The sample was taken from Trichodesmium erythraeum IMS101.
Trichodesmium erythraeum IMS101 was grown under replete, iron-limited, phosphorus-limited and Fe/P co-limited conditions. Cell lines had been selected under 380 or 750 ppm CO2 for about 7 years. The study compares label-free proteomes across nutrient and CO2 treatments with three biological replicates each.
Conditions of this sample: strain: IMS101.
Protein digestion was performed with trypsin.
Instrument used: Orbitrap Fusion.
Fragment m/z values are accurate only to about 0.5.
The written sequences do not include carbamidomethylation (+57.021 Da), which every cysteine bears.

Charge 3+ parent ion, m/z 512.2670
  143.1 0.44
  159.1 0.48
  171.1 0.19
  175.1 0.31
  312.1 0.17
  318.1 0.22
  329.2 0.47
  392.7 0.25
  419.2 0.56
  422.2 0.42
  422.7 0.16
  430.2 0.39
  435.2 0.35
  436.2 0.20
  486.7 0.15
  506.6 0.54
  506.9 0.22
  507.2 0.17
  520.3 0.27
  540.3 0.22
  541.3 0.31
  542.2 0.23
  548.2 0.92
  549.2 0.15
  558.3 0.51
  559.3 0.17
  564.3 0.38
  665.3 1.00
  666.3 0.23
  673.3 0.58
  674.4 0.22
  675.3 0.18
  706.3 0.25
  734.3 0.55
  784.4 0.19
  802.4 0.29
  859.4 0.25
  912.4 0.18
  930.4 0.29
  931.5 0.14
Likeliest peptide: GLSTFVASVDQTPGR 0.99
Theoretical neutral mass: 1533.7787 Da
Intensity explained: 42%
Cleavages seen: 8 of 14
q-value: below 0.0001
Taxon: Trichodesmium erythraeum
Annotated peaks:
  143.1 0.44 "a2"
  159.1 0.48 "?"
  171.1 0.19 "b2"
  175.1 0.31 "y1"
  312.1 0.17 "y3-NH3"
  318.1 0.22 "?"
  329.2 0.47 "y3"
  392.7 0.25 "?"
  419.2 0.56 "?"
  422.2 0.42 "?"
  422.7 0.16 "b9-H2O^2"
  430.2 0.39 "y4"
  435.2 0.35 "?"
  436.2 0.20 "?"
  486.7 0.15 "?"
  506.6 0.54 "p-H2O^3"
  506.9 0.22 "?"
  507.2 0.17 "?"
  520.3 0.27 "?"
  540.3 0.22 "y5-H2O"
  541.3 0.31 "y5-NH3"
  542.2 0.23 "?"
  548.2 0.92 "?"
  549.2 0.15 "?"
  558.3 0.51 "y5"
  559.3 0.17 "y5 M+1"
  564.3 0.38 "?"
  665.3 1.00 "?"
  666.3 0.23 "?"
  673.3 0.58 "y6"
  674.4 0.22 "y6 M+1"
  675.3 0.18 "?"
  706.3 0.25 "?"
  734.3 0.55 "?"
  784.4 0.19 "?"
  802.4 0.29 "?"
  859.4 0.25 "y8"
  912.4 0.18 "y9-H2O"
  930.4 0.29 "y9"
  931.5 0.14 "y9 M+1"